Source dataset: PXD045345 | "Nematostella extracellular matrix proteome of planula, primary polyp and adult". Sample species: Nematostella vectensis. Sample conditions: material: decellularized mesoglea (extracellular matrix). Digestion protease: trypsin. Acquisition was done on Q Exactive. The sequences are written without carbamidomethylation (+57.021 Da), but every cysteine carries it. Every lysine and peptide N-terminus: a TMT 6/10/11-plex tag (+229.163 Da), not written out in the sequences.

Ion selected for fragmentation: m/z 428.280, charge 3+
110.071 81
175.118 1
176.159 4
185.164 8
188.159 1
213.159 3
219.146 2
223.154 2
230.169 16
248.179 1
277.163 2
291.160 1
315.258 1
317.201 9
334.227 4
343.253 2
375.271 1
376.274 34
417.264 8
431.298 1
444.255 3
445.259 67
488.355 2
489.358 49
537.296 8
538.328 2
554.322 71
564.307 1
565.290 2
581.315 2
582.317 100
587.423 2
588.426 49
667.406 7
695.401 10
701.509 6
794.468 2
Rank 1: SQHIVLK
Confidence: high
Chemical formula: C53[13C]8H105N13[15N]2O14
Share of listed intensity explained: 93%
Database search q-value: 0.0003
Protein's organism: Nematostella vectensis
Order taken from the database: none
Explained peaks: 376.274 -> y1 +K | 489.358 -> y2 +L | 588.426 -> y3 +V | 701.509 -> y4 +I | 317.201 -> b1 +S | 445.259 -> b2 +Q | 582.317 -> b3 +H | 695.401 -> b4 +I | 794.468 -> b5 +V | 564.307 -> b3-H2O | 565.290 -> b3-NH3 | 417.264 -> a2 | 554.322 -> a3 | 667.406 -> a4 | 185.164 -> int IV-CO | 213.159 -> int IV | 110.071 -> imm H | 230.169 -> cleaved tag